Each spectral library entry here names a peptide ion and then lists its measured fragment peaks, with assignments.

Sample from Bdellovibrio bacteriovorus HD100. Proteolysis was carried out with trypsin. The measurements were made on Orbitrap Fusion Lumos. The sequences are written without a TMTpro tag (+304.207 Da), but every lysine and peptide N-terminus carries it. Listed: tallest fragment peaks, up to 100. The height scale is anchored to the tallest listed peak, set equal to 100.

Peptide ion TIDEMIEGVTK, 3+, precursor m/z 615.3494
215.139 4 internal-IE-CO
223.757 4
226.808 5
226.821 100
243.134 6 internal-IE
243.348 4
258.860 3
261.091 4 internal-EM
345.273 4
382.209 4
451.318 28 y1
519.306 10
519.349 6 b2
552.366 59 y2
564.400 4
632.394 22
634.372 12 b3
651.432 4 y3
667.398 7
691.359 9
708.456 15 y4
735.421 4 a4
745.282 5
763.414 62 b4
804.444 9
837.499 10 y5
866.456 6 a5
894.453 71 b5
1007.541 9 b6
1071.809 4
1193.604 6 b8
Probability correct: 0.99